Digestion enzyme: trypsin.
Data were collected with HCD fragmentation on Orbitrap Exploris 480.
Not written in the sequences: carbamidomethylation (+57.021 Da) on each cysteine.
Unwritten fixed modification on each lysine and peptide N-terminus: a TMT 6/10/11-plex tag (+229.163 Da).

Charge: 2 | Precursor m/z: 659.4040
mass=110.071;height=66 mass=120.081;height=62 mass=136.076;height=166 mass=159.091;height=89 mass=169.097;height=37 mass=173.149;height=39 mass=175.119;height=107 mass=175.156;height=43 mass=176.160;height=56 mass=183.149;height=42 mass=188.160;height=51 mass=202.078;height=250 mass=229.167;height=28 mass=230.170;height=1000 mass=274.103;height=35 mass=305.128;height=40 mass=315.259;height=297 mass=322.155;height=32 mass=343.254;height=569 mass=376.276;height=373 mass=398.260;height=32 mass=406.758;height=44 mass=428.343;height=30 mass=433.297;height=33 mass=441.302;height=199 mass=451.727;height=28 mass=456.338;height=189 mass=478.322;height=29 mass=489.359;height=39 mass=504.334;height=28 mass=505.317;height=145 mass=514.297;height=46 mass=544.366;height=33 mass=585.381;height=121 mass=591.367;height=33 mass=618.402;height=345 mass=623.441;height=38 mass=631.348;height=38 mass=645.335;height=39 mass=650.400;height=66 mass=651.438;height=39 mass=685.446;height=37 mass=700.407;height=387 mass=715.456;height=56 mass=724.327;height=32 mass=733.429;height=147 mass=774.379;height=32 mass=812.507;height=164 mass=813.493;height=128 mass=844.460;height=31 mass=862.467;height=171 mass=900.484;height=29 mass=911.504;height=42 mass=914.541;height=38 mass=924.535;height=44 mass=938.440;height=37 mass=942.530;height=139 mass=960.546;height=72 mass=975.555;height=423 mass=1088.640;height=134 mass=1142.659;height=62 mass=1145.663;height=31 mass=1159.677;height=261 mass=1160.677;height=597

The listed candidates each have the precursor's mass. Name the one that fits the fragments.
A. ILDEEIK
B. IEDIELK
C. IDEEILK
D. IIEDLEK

The answer is D.

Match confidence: 0.98
Peak labels: y1 376.276, y2 505.317, y3 618.402, y4 733.429, y5 862.467, y6 975.555, b1 343.254, b2 456.338, b3 585.381, b4 700.407, b5 813.493, b6 942.530, y5-H2O 844.460, a1 315.259, a2 428.343, a6 914.541, p-H2O²⁺ 650.400, whole tag 230.170